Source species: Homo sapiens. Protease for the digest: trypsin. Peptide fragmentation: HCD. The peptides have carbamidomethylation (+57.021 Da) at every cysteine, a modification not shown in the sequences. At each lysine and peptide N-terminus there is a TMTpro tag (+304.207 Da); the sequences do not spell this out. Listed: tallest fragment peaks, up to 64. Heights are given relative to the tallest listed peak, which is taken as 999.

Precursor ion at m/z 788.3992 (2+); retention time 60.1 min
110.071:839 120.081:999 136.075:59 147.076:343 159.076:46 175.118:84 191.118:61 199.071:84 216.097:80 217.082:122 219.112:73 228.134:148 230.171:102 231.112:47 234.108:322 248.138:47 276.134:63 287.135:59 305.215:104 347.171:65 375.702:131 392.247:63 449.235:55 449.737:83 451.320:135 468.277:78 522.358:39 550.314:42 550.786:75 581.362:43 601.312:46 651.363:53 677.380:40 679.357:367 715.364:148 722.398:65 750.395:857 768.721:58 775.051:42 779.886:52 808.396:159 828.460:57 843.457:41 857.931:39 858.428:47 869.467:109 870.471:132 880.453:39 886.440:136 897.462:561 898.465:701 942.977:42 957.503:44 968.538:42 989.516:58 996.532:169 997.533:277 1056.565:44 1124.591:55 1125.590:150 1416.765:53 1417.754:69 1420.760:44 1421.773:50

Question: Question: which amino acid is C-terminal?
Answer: Residue: glutamine (Q).

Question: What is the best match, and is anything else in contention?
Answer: STGEAFVQFASQ
Estimated confidence: confident

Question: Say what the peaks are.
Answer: 120.081 is immonium F, 147.076 is y1, 159.076 is internal TG, 191.118 is internal AF-CO, 216.097 is y2-H2O, 217.082 is y2-NH3, 219.112 is internal AF, 228.134 is internal VQ, 234.108 is y2, 248.138 is internal QF-CO, 276.134 is internal QF, 287.135 is y3-H2O, 305.215 is tag ion, 347.171 is internal QFA, 392.247 is b1, 550.314 is b3, 651.363 is a4, 679.357 is b4, 722.398 is a5, 750.395 is b5, 779.886 is precursor-NH3²⁺, 808.396 is y7-H2O, 869.467 is a6, 897.462 is b6, 968.538 is a7, 996.532 is b7, 1124.591 is b8

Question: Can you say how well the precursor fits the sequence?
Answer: Theory gives m/z 788.4023; the error is then -4.0 ppm.

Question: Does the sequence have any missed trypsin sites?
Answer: Zero missed sites.